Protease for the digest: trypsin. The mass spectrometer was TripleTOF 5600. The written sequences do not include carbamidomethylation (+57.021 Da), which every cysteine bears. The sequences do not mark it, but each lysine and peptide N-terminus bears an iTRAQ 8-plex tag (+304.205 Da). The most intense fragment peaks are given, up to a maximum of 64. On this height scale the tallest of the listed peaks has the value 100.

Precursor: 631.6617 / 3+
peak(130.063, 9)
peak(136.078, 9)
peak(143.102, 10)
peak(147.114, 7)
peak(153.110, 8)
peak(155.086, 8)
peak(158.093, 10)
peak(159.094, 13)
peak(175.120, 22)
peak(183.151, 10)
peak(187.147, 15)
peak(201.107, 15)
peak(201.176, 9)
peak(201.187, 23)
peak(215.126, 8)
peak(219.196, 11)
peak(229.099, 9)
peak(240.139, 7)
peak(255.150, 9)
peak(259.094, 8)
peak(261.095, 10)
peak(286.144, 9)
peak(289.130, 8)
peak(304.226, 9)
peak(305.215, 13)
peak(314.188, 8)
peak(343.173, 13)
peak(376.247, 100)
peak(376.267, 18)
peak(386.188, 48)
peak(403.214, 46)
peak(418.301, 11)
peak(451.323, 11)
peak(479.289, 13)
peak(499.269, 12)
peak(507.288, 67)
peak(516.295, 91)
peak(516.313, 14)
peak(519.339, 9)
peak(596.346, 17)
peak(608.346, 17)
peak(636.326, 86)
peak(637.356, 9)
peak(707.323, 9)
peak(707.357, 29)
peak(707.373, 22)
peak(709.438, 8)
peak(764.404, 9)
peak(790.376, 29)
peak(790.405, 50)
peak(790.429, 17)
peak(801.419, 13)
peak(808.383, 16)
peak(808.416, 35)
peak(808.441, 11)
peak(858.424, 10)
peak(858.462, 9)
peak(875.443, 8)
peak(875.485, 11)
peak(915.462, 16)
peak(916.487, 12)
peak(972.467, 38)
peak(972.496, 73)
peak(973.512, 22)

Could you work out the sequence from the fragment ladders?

Precursor (3+) at m/z 631.6617: neutral mass 1891.963 Da.

We read the y series from the C-terminus, starting from water plus a proton (19.018):
y1 175.120: +156.102 = R
y3 403.214: +228.094 = a gap, perhaps D + L/I, or E + V, or M + P, or N + N
y4 516.295: +113.081 = L/I
y ion 801.419: +285.124 = a gap, perhaps E + R
y ion 915.462: +114.043 = perhaps N, or G + G
y ion 972.496: +57.034 = G
Remaining mass between the last y ion and MH+: 920.47 = a gap, not read here

Start at 1.007 (a proton) and follow the b series from the N-terminus:
b1 376.247: +375.240 = A with the terminal +304.21
b2 507.288: +131.041 = M
b3 636.326: +129.038 = E
b4 707.373: +71.047 = A
b5 808.416: +101.043 = T

Across the two ladders, b 808.416 to the complement of y 972.496: 113.07 = L/I

Combined: AMEATLG(114.043 Da)(285.124 Da)L(228.094 Da)R. These steps give only the mass of each gap. Read L as L or I.

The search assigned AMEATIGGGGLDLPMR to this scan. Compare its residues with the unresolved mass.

The gap of 114.043 is GG, calculated 114.043.
The gap of 285.124 is GLD, calculated 285.132.
The gap of 228.094 is PM, calculated 228.093.
The peptide's calculated mass is 1891.980 Da.

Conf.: 99%
Identified fragments: 376.25 (b1+), 516.30 (y4+), 636.33 (b3+), 972.50 (y10+), 507.29 (b2+), 790.41 (b5-H2O+), 386.19 (y3-NH3+), 403.21 (y3+), 808.42 (b5+), 707.37 (b4+), 175.12 (y1+), 608.35 (a3+), 915.46 (y9+), 201.11 (internal PM-CO), 801.42 (y7+), 479.29 (a2+), 499.27 (y4-NH3+), 158.09 (y1-NH3+), 858.46 (y8+), 229.10 (internal PM), 289.13 (y2-NH3+)